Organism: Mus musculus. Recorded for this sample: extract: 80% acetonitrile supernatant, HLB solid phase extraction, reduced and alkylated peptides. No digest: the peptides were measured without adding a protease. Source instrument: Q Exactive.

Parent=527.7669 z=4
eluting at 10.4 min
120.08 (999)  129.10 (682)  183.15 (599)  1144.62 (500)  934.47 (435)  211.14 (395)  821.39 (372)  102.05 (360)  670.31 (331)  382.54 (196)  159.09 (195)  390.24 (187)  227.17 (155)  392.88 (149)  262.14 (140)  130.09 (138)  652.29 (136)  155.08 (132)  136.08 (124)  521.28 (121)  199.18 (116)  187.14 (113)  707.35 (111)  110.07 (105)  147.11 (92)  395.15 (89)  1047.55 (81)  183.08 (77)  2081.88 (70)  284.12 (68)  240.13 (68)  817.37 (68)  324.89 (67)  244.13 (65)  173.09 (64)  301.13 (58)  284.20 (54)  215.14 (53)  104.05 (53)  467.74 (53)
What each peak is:
imm. M	104.05
imm. F	120.08
y1-H2O	129.10
y1-NH3	130.09
y1	147.11
imm. W	159.09
a2	173.09
b2-H2O	183.08
int. PL-CO	183.15
int. LL-CO	199.18
int. PL	211.14
int. LL	227.17
y2-H2O	244.13
y2	262.14
b3-H2O	284.12
int. NW	301.13
y3	390.24
y7++	467.74
y4	521.28
b6-H2O	670.31
y5	707.35
b7-H2O	817.37
y6	821.39
y7	934.47
y8	1047.55
y9	1144.62
Proposed peptide: EATEKEFEPLLNWMKDK
Chance of being right: 0.99
Chemical formula: C95H146N22O30S
Monoisotopic mass: 2107.0296 Da
Precursor mass error: +4.2 ppm
Matched intensity: 78%
Cleavages seen: 9 of 16
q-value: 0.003
Protein match: Endoplasmin (Hsp90b1, P08113)
Protein positions: 609-625
Order not shown by the fragments: E1-E8